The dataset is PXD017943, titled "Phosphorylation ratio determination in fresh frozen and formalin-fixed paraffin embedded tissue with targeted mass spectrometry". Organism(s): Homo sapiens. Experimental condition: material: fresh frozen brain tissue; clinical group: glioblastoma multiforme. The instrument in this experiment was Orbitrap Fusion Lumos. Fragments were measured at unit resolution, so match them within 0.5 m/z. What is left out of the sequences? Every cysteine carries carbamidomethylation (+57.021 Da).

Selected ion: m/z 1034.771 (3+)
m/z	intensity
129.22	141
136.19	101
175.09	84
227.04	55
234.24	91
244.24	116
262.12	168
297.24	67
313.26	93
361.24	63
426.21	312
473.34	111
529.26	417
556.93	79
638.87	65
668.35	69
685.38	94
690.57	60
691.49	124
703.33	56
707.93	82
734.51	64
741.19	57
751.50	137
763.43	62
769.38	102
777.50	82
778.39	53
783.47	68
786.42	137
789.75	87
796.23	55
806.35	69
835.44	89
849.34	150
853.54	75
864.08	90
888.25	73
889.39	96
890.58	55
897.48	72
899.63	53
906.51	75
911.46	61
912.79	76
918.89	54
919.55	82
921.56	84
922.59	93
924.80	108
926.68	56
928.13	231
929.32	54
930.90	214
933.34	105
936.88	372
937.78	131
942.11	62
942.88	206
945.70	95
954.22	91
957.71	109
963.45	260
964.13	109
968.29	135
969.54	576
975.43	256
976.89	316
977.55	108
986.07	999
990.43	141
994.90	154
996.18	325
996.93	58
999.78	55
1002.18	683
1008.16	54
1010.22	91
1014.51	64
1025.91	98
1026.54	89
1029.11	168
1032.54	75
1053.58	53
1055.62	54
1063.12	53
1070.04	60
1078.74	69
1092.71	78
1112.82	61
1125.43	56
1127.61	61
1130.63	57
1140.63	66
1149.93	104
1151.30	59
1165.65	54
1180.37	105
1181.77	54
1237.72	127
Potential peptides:
1) RSS[+79.9663]LPLDHGSPAQENPES[+79.9663]EKSS[+79.9663]PAVSR: 0.60
2) RSS[+79.9663]LPLDHGSPAQENPES[+79.9663]EKS[+79.9663]SPAVSR: 0.15
3) RS[+79.9663]SLPLDHGSPAQENPES[+79.9663]EKSS[+79.9663]PAVSR: 0.10
The site of the modification is ambiguous.
Species: Homo sapiens
Assigned peaks, taking the likeliest candidate:
- a1, 129.22
- y1, 175.09
- b2-NH3, 227.04
- b2 or y2-H2O, 244.24
- y2, 262.12
- b3-H3PO4, 313.26
- y3, 361.24
- b4-H3PO4, 426.21
- b9-H3PO4 2+, 473.34
- y5, 529.26
- y12-H3PO4 2+, 668.35
- y7-H3PO4, 685.38
- b6, 734.51
- b7-H3PO4, 751.50
- b14-H2O 2+, 769.38
- y7, 783.47
- b15-H3PO4 2+, 786.42
- b15 2+, 835.44
- b7, 849.34
- y16-H3PO4 2+, 889.39
- b17-H3PO4 2+, 899.63
- y8, 911.46
- b26 3+, 976.89
- prec-H3PO4 3+, 1002.18
- prec-H2O 3+, 1029.11
- b10-H3PO4, 1032.54
- y20-H3PO4 2+, 1078.74
- y20 2+, 1127.61
- b10, 1130.63